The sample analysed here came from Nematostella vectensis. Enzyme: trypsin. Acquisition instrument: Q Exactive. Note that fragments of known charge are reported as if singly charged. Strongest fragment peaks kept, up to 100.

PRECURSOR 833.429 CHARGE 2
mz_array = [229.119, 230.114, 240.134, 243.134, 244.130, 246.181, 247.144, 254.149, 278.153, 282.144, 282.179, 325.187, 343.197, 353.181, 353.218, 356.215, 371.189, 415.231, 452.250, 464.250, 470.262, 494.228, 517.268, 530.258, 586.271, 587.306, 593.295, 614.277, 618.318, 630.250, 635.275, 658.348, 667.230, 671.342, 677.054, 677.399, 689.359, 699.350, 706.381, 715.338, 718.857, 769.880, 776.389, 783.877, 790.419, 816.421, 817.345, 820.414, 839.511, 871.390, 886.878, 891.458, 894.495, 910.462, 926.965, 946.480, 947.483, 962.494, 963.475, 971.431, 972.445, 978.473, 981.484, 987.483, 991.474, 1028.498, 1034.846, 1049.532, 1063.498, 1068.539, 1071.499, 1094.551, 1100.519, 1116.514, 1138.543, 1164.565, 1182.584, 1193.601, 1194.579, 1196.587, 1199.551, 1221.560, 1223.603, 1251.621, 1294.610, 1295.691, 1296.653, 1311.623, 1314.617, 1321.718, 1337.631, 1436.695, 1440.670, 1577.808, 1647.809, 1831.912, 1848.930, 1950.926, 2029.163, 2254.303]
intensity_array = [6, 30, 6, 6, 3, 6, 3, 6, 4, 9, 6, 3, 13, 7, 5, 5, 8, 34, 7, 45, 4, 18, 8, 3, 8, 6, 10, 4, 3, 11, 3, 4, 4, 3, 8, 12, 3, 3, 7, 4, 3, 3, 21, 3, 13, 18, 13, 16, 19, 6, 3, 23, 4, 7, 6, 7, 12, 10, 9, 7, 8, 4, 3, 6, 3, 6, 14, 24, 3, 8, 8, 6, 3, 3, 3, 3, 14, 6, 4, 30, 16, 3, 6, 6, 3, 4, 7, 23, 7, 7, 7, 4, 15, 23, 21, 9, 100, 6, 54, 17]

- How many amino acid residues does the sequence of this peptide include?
  Residues: 17.

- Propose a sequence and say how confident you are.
  * ELGAVFSAAGAEVPGYK - 99%

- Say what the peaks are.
  y4 at 464.250 | y8 at 820.414 | y9 at 891.458 | y10 at 962.494 | y11 at 1049.532 | y12 at 1196.587 | b2 at 243.134 | b4 at 371.189 | b5 at 470.262 | b3-H2O at 282.144 | b4-H2O at 353.181 | b5-H2O at 452.250 | a4 at 343.197

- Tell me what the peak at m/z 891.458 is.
  The signal at m/z 891.458 is annotated y9: the last 9 residues (AGAEVPGYK), charge 1+.

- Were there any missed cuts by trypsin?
  No missed cleavages.

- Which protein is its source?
  Uncharacterized protein (NEMVEDRAFT_v1g167354, A7S7E1), residues 38 to 54.